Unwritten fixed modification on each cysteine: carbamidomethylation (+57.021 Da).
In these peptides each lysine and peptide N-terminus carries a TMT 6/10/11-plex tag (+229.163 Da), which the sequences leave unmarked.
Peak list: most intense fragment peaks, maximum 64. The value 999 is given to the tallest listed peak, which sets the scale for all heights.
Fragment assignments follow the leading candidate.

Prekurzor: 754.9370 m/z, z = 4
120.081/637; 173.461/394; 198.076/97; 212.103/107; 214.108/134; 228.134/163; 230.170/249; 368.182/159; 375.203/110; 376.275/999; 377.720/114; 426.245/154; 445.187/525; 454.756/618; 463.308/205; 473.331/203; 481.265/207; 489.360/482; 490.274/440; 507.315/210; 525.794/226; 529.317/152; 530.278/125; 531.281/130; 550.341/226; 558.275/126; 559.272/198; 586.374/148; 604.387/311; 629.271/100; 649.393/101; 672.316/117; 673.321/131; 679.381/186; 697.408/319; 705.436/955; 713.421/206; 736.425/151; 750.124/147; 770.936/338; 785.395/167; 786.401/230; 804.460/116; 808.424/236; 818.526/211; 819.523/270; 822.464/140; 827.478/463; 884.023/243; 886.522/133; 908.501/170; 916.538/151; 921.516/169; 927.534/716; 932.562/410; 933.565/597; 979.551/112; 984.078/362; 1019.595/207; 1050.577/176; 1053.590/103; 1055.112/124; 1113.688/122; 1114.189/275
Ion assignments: y1 +K = 376.275; y2 +S = 463.308; y3 +S = 550.341; y4 +E = 679.381; y5 +E = 808.424; y6 +L = 921.516; y8^2 +KF = 713.421; y9^2 +D = 770.936; y10^2 +L = 827.478; y11^2 +I = 884.023; y12^2 +S = 927.534; y13^2 +L = 984.078; y14^2 +A = 1019.595; y15^2 +A = 1055.112; b3 +VEA = 529.317; b5 +PA = 697.408; b8 +GPG = 908.501; b10 +AA = 1050.577; b6-H2O = 736.425; internal GPG = 212.103; internal LDK = 586.374; F immonium = 120.081; cleaved tag = 230.170
Call: VEAPAGPGAALSILDKFLEESSK
Conf.: confident
Modifications: only the fixed ones | Formula: C128[13C]12H229N28[15N]3O41 | Calculated mass: 3015.7101 Da | Precursor mass error: +2.9 ppm | Intensity explained: 41% | Bonds covered: 16 of 22 | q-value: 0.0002 | Protein: Cilia- and flagella-associated protein 70 (CFAP70, Q5T0N1) | Position in protein: 812-834 | Measured neutral mass: 3015.719 Da

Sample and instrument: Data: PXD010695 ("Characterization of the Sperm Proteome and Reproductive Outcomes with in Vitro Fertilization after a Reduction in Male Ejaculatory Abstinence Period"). Derived from Homo sapiens. Experimental condition: material: sperm from semen; clinical group: normal. The enzyme used for digestion was trypsin. Run on Orbitrap Fusion, fragmented with HCD.